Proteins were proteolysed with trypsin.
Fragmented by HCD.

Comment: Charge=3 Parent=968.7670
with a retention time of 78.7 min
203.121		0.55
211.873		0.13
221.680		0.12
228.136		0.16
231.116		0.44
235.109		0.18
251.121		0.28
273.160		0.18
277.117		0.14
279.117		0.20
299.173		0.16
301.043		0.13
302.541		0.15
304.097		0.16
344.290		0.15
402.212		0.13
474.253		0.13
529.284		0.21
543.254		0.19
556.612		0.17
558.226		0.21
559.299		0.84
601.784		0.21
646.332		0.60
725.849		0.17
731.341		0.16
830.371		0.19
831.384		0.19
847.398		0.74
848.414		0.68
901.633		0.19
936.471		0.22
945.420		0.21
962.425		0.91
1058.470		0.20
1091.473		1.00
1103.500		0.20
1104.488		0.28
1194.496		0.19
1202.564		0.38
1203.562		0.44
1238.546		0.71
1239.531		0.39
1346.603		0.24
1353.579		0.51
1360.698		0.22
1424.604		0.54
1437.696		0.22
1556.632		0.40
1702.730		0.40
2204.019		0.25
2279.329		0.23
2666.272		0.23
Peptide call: MVINAMNSGANVFMADFEDSNSPTWR
How sure: probable, 90%
PTMs: none
Cleavages seen: 12 of 25
Observed mass: 2903.279 Da
Fragment assignments:
ion	m/z
a2	203.121
int IN	228.136
b2	231.116
int FM-28	251.121
int FE	277.117
int FM	279.117
int INA	299.173
b5	529.284
y4	559.299
y5	646.332
y7-17	830.371
y7	847.398
y8-17	945.420
y8	962.425
y9	1091.473
b11	1103.500
b12	1202.564
b12 13C	1203.562
y10	1238.546
y11	1353.579
y12	1424.604
y14	1702.730